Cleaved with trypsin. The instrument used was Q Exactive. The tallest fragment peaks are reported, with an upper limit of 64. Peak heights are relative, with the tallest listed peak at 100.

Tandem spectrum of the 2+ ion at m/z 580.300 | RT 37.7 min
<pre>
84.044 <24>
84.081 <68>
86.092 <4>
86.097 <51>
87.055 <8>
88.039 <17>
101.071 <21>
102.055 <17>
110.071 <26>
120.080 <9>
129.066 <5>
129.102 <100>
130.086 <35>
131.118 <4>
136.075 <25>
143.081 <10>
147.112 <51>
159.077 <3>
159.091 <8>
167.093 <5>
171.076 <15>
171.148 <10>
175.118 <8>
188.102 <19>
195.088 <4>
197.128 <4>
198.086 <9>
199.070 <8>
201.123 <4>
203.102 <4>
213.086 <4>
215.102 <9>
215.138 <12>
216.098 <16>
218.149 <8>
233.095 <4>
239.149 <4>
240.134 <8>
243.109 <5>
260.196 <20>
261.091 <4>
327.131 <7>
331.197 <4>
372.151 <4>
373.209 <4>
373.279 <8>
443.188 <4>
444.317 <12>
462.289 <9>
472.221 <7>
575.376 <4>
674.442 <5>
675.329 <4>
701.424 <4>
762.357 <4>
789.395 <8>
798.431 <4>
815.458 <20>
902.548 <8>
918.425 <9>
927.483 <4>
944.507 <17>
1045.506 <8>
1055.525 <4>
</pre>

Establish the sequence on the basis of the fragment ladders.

Precursor record: m/z 580.300 | charge 2+ | neutral mass 1158.585 Da.

y series read C-terminus first; origin at water plus a proton (19.018):
y1 147.112: +128.094 = K
y2 260.196: +113.084 = L/I
y3 373.279: +113.083 = L/I
y4 444.317: +71.038 = A
y6 701.424: +257.107 = a gap consistent with A + W, or E + Q
y7 815.458: +114.034 = N
y8 944.507: +129.049 = E
Interval from the last y ion to the full peptide (MH+): 215.09 = a gap consistent with N + T, or Q + S

Putting the steps together: <gap 215.09>EN<gap 257.107>ALLK. This is not a full sequence. I and L are not distinguished.

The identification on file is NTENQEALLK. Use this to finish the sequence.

215.09 = NT (calculated 215.091)
257.107 = QE (calculated 257.101)
Its calculated mass is 1158.588 Da, and the precursor gives 1158.585.

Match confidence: very strong, 99%
Marked peaks:
147.112,y1
260.196,y2
373.279,y3
444.317,y4
701.424,y6
815.458,y7
944.507,y8
216.098,b2
129.102,y1-H2O
130.086,y1-NH3
798.431,y7-NH3
927.483,y8-NH3
198.086,b2-H2O
199.070,b2-NH3
327.131,b3-H2O
87.055,a1
188.102,a2
372.151,int. ENQ
443.188,int. NQEA
84.044,imm. E-H2O
84.081,imm. K-NH3
86.097,imm. L/I
101.071,imm. Q
102.055,imm. E